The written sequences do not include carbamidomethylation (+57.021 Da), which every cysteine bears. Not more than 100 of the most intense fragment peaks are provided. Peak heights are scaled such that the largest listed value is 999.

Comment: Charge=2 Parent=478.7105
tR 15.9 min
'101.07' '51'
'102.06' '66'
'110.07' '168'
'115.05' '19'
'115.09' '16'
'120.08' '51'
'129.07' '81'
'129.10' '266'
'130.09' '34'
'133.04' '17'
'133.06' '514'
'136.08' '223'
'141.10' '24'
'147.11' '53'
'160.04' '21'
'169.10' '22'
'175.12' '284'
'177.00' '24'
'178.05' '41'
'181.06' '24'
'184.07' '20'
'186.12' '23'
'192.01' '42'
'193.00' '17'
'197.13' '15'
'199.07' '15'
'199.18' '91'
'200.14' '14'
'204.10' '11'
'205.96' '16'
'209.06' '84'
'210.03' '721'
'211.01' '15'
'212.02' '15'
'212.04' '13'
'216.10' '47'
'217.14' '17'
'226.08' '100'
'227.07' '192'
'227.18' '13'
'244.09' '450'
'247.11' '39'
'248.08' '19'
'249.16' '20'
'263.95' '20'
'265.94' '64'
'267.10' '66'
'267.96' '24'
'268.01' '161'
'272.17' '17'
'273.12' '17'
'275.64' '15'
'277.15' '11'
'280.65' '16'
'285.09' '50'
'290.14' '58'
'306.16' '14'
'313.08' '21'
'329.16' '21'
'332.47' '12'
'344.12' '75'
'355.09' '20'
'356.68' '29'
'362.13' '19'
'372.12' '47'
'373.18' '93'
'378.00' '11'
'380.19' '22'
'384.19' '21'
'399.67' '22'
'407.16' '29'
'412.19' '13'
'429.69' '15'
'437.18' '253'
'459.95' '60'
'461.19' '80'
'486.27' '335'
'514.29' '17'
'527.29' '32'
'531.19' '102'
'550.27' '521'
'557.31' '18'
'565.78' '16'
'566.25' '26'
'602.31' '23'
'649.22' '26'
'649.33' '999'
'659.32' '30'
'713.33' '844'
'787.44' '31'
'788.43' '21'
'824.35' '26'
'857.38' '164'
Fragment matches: 175.12: y1 +R | 290.14: y2 +D | 437.18: y3 +M[Oxidation] | 550.27: y4 +L | 275.64: y4++ | 713.33: y5 +Y | 244.09: b2 +DQ | 407.16: b3 +Y | 273.12: y2-NH3 | 373.18: y3-CH4SO | 486.27: y4-CH4SO | 649.33: y5-CH4SO | 412.19: y6-H2O++ | 226.08: b2-H2O | 227.07: b2-NH3 | 216.10: a2 | 101.07: imm(Q) | 136.08: imm(Y)
Candidates:
1. DQYLM[Oxidation]DR - 98%
Modified residues: oxidation on M5
Elemental formula: C39H61N11O15S
Theoretical neutral mass: 955.4069 Da
Precursor error: -0.5 ppm
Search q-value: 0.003
Protein: Hsp20/alpha crystallin superfamily protein (ACA1_209250, L8GZP5)
Organism: Acanthamoeba castellanii
Order not fixed by the main ion series: D1-Q2

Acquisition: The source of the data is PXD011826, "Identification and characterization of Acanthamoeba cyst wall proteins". Taxon: Acanthamoeba castellanii str. Neff. Conditions of this sample: strain: Neff; material: purified mature cyst walls. The protein sample was treated with trypsin for digestion.